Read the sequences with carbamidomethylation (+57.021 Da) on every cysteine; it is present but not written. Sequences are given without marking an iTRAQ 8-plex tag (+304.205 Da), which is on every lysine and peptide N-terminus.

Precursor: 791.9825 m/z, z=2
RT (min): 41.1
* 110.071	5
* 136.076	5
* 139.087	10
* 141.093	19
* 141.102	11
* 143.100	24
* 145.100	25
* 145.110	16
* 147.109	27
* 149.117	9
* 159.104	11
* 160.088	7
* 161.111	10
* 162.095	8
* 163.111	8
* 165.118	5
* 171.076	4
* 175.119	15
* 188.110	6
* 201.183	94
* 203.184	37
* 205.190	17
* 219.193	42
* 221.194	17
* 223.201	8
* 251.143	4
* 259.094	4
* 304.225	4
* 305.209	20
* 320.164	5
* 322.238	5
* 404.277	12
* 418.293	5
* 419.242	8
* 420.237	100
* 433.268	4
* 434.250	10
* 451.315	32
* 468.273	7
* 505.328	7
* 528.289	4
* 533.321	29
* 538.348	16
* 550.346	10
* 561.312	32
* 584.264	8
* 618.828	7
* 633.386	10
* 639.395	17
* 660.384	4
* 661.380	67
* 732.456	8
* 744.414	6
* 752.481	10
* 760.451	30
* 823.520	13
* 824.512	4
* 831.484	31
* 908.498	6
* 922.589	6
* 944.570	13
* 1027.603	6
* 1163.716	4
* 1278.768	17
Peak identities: 451.315 y1 +K | 538.348 y2 +S | 639.395 y3 +T | 752.481 y4 +L | 823.520 y5 +A | 922.589 y6 +V | 1163.716 y8 +LQ | 420.237 b1 +N[Deamidated] | 533.321 b2 +L | 661.380 b3 +Q | 760.451 b4 +V | 831.484 b5 +A | 944.570 b6 +L | 1027.603 b7-H2O | 505.328 a2 | 633.386 a3 | 732.456 a4
Assignment: N[Deamidated]LQVALTSK
Probability: 0.99
Modifications: deamidation on N1; Calculated mass: 1581.9551 Da; Backbone bonds with an ion: 8 of 8; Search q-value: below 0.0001; Species: Homo sapiens; Observed mass: 1581.950 Da

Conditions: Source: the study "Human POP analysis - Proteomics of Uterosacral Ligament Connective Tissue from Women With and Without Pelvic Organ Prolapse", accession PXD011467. Sample origin: Homo sapiens. Recorded for this sample: material: uterosacral ligament connective tissue. Cleaved with trypsin. MS instrument: Q Exactive.